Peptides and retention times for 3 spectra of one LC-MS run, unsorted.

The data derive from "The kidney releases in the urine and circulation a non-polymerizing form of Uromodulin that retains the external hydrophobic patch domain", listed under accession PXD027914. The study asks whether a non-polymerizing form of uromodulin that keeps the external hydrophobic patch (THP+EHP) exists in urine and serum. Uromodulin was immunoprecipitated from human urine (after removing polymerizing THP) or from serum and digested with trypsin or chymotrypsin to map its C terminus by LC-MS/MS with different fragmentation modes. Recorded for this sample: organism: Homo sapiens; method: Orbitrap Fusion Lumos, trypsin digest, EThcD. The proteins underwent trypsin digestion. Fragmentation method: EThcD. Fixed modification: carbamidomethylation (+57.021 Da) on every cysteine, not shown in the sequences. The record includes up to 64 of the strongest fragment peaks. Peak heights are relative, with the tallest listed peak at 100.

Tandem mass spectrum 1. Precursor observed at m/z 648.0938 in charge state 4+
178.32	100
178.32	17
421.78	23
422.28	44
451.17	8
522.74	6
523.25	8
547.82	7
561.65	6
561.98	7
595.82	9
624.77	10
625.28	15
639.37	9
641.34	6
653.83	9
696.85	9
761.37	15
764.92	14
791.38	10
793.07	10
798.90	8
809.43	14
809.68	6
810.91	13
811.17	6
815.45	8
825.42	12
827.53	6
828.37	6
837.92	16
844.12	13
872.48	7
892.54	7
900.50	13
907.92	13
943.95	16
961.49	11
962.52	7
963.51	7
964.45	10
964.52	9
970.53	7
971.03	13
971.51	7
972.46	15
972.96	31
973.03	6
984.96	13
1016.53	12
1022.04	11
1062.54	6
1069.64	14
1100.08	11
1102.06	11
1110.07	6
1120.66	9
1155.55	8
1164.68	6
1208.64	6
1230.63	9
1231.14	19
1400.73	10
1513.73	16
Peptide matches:
- IVGTNGTPALKESDKTLGQDVGNFK	0.99
Peak annotations:
178.32	100	?
178.32	17	?
421.78	23	?
422.28	44	?
451.17	8	?
522.74	6	?
523.25	8	?
547.82	7	?
561.65	6	?
561.98	7	?
595.82	9	z11 2+
624.77	10	?
625.28	15	?
639.37	9	?
641.34	6	?
653.83	9	?
696.85	9	z13 2+
761.37	15	z14 2+
764.92	14	c15 2+
791.38	10	z7
793.07	10	y23 3+
798.90	8	?
809.43	14	?
809.68	6	?
810.91	13	?
811.17	6	?
815.45	8	c16 2+
825.42	12	z15 2+
827.53	6	?
828.37	6	?
837.92	16	?
844.12	13	?
872.48	7	?
892.54	7	?
900.50	13	c18 2+
907.92	13	?
943.95	16	?
961.49	11	z9
962.52	7	?
963.51	7	?
964.45	10	?
964.52	9	c19 2+
970.53	7	?
971.03	13	?
971.51	7	?
972.46	15	?
972.96	31	?
973.03	6	?
984.96	13	?
1016.53	12	z19 2+
1022.04	11	c20 2+
1062.54	6	z10
1069.64	14	c11
1100.08	11	c22 2+
1102.06	11	z21 2+
1110.07	6	y21 2+
1120.66	9	?
1155.55	8	?
1164.68	6	?
1208.64	6	?
1230.63	9	c24 2+
1231.14	19	c24 2+ isotope
1400.73	10	c14
1513.73	16	?
RT: 66.7 min

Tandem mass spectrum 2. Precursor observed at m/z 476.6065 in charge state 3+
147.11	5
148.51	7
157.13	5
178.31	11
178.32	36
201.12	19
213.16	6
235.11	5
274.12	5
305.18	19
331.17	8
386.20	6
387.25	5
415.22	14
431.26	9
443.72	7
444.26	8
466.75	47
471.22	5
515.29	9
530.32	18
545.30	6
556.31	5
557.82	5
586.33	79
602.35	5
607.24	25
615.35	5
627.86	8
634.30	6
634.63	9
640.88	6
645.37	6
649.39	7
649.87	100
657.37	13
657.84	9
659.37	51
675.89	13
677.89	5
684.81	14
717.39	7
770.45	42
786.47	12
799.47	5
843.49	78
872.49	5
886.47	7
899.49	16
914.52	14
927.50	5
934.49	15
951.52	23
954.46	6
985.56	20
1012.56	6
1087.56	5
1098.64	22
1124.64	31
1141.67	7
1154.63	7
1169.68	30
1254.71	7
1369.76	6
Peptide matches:
- MRKPELAAAIAEK	0.99
Peak annotations:
147.11	5	y1
148.51	7	?
157.13	5	?
178.31	11	?
178.32	36	?
201.12	19	?
213.16	6	?
235.11	5	?
274.12	5	?
305.18	19	c2
331.17	8	z3
386.20	6	?
387.25	5	?
415.22	14	?
431.26	9	?
443.72	7	?
444.26	8	z4
466.75	47	?
471.22	5	?
515.29	9	z5
530.32	18	c4
545.30	6	?
556.31	5	?
557.82	5	?
586.33	79	z6
602.35	5	y6
607.24	25	?
615.35	5	?
627.86	8	?
634.30	6	?
634.63	9	?
640.88	6	z12 2+
645.37	6	?
649.39	7	?
649.87	100	c12 2+
657.37	13	z7
657.84	9	?
659.37	51	c5
675.89	13	?
677.89	5	?
684.81	14	?
717.39	7	?
770.45	42	z8
786.47	12	y8
799.47	5	?
843.49	78	c7
872.49	5	?
886.47	7	?
899.49	16	z9
914.52	14	c8
927.50	5	?
934.49	15	?
951.52	23	?
954.46	6	?
985.56	20	c9
1012.56	6	y10
1087.56	5	?
1098.64	22	c10
1124.64	31	z11
1141.67	7	?
1154.63	7	?
1169.68	30	c11
1254.71	7	?
1369.76	6	?
RT: 31.2 min

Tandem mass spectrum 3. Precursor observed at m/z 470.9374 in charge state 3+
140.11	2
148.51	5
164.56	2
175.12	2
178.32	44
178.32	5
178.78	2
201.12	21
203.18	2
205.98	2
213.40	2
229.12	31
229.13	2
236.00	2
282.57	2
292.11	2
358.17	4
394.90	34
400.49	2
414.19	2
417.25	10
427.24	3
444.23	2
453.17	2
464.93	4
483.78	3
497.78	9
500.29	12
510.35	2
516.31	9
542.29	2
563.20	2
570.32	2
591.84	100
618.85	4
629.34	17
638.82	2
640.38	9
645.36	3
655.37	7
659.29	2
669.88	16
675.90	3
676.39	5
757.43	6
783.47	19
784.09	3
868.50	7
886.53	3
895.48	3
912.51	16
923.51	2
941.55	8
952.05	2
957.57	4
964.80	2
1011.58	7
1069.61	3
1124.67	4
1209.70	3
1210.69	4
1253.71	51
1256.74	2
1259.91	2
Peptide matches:
- DLPQALKEVLER	0.99
Peak annotations:
140.11	2	?
148.51	5	?
164.56	2	?
175.12	2	y1
178.32	44	?
178.32	5	?
178.78	2	?
201.12	21	a2
203.18	2	?
205.98	2	?
213.40	2	?
229.12	31	b2
229.13	2	?
236.00	2	?
282.57	2	?
292.11	2	?
358.17	4	?
394.90	34	y10 3+
400.49	2	?
414.19	2	?
417.25	10	y3
427.24	3	?
444.23	2	?
453.17	2	?
464.93	4	precursor-H2O 3+
483.78	3	?
497.78	9	b9 2+
500.29	12	z4
510.35	2	?
516.31	9	y4
542.29	2	c5
563.20	2	?
570.32	2	?
591.84	100	y10 2+
618.85	4	b11 2+
629.34	17	z5
638.82	2	?
640.38	9	z11 2+
645.36	3	y5
655.37	7	c6
659.29	2	?
669.88	16	?
675.90	3	?
676.39	5	?
757.43	6	z6
783.47	19	c7
784.09	3	?
868.50	7	?
886.53	3	y7
895.48	3	b8
912.51	16	c8
923.51	2	?
941.55	8	z8
952.05	2	?
957.57	4	y8
964.80	2	?
1011.58	7	c9
1069.61	3	z9
1124.67	4	c10
1209.70	3	?
1210.69	4	?
1253.71	51	c11
1256.74	2	?
1259.91	2	?
RT: 113.7 min